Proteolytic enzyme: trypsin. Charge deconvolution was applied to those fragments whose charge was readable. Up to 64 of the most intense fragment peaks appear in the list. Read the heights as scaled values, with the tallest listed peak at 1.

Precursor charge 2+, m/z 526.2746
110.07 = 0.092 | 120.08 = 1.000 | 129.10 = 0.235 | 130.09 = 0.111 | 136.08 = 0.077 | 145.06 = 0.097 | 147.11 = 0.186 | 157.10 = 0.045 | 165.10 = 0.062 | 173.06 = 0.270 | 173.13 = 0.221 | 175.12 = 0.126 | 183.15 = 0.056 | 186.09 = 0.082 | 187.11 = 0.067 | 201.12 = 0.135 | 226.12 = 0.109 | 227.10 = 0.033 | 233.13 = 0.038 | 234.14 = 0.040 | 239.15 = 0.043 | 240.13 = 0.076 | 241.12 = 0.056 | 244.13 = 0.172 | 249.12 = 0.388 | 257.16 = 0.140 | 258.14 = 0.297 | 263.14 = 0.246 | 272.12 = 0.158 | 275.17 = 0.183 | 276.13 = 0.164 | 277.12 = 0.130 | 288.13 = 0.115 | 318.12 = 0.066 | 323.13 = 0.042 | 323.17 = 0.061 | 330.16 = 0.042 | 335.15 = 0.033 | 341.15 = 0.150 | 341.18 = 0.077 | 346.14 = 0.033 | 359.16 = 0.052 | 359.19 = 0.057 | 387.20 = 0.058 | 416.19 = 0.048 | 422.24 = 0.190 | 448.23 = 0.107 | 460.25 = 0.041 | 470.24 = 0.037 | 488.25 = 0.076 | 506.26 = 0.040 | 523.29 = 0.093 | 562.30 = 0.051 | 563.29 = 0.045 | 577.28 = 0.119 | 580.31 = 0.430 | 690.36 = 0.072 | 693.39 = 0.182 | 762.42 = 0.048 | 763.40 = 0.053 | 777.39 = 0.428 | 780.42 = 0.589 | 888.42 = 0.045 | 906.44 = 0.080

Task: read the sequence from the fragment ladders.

Neutral precursor mass: 1050.535 Da, from m/z 526.2746 at charge 2+.

y ions, from the C-terminus, starting at water plus a proton (19.018):
y1 147.11: +128.09 = K
y2 275.17: +128.06 = Q
y3 422.24: +147.07 = F
y4 523.29: +101.05 = T
y5 580.31: +57.02 = G
y6 693.39: +113.08 = L/I
y7 780.42: +87.03 = S
From the final y ion to the whole peptide (MH+): 271.12 = a gap that may be D + R (this step gives no order)

b series, reading in from the N-terminus, initial value a proton (1.007):
b2 173.06: +172.05 = a gap that may be D + G (this step gives no order)
b3 272.12: +99.06 = V
b4 359.16: +87.04 = S

These steps get as far as [gap 172.05]VSLGTFQK, leaving the gaps open. I and L are not distinguished.

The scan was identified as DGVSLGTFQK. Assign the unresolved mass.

172.05 = DG (calculated 172.048)
Whole peptide: calculated 1050.535 Da, measured 1050.535.

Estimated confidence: confident
Peaks accounted for: 120.08 F immonium; 780.42 y_7; 580.31 y_5; 249.12 int TF; 258.14 y_2-NH3; 173.06 b_2; 129.10 y_1-H2O; 173.13 int SL-CO; 422.24 y_3; 147.11 y_1; 275.17 y_2; 693.39 y_6; 244.13 a_3; 276.13 int FQ; 272.12 b_3; 341.15 b_4-H2O; 257.16 y_2-H2O; 201.12 int SL; 130.09 y_1-NH3; 145.06 a_2; 523.29 y_4; 187.11 int VS; 359.19 int SLGT; 763.40 y_7-NH3; 359.16 b_4; 562.30 y_5-H2O; 762.42 y_7-H2O; 157.10 int GV; 506.26 y_4-NH3